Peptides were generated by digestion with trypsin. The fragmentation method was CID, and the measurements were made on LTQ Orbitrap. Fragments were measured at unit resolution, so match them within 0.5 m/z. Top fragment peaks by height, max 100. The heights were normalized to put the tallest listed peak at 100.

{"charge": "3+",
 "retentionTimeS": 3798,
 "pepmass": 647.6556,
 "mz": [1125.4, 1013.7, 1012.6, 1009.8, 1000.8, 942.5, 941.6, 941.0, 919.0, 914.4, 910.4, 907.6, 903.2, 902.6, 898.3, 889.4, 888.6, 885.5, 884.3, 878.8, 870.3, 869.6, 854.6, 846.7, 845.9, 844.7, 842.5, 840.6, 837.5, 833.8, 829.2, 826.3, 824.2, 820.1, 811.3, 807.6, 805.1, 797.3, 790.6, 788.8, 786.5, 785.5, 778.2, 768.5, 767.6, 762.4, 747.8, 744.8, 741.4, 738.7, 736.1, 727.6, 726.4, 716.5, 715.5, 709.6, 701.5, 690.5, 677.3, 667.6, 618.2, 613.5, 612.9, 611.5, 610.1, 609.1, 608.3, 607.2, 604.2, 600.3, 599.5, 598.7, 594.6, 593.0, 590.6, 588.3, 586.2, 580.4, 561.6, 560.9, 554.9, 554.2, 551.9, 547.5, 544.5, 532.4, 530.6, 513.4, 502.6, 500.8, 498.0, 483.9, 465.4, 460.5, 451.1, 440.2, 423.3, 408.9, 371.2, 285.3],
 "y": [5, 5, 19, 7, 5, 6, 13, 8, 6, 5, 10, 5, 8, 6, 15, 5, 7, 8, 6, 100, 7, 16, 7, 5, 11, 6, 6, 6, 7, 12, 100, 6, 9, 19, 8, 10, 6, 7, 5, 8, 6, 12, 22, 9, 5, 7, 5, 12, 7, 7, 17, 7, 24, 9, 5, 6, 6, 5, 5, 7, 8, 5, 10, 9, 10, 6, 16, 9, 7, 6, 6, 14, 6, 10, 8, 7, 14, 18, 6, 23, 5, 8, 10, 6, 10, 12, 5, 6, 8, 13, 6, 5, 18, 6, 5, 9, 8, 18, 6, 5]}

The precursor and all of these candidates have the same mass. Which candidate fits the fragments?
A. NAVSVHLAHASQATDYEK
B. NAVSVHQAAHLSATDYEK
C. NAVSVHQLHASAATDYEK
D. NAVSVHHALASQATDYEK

D

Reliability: 0.99
Peak labels: b(3)+ at 285.3, b(8)++ at 408.9, b(9)++ at 465.4, b(10)++ at 500.8, b(11)++ at 544.5, y(4)+ at 554.2, y(16)+++ at 586.2, b(6)+ or b(12)++ at 608.3, y(12)++ at 667.6, y(6)+ at 726.4, y(6)+ 13C at 727.6, y(13)++ at 736.1, y(14)++ at 785.5, y(15)++ at 829.2, b(16)++ at 833.8, y(7)+ at 854.6, y(16)++ at 878.8, b(17)++ at 898.3, y(8)+ at 941.6, y(8)+ 13C at 942.5, y(9)+ at 1012.6, y(9)+ 13C at 1013.7